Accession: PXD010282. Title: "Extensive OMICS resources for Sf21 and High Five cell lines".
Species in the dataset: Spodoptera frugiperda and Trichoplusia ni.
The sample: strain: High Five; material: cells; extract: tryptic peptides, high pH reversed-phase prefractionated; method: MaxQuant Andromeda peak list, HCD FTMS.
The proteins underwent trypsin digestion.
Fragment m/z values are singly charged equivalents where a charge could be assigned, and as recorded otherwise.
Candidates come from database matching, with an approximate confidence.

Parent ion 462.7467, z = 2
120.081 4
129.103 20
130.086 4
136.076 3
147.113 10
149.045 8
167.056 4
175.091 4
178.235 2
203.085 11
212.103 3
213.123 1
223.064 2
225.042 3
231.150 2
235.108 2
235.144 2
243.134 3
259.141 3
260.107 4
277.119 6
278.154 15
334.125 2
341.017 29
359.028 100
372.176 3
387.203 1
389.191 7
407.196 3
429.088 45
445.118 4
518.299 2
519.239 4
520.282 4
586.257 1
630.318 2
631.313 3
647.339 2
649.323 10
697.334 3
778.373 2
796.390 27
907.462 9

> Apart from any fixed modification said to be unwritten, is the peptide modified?
No modification to report.

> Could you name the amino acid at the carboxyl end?
K, that is, lysine.

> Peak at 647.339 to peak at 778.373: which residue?
The gap comes to 131.034. The residue that fits is methionine (M), residue mass 131.040.

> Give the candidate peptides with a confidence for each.
- KFEIEMK, confident, 99%

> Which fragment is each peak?
* 796.390 = y6
* 129.103 = y1-H2O
* 278.154 = y2
* 147.113 = y1
* 649.323 = y5
* 130.086 = y1-NH3
* 520.282 = y4
* 120.081 = immonium F
* 407.196 = y3
* 259.141 = b2-NH3
* 631.313 = y5-H2O
* 372.176 = EIE internal
* 630.318 = b5-NH3
* 647.339 = b5
* 518.299 = b4
* 778.373 = b6
* 387.203 = b3-H2O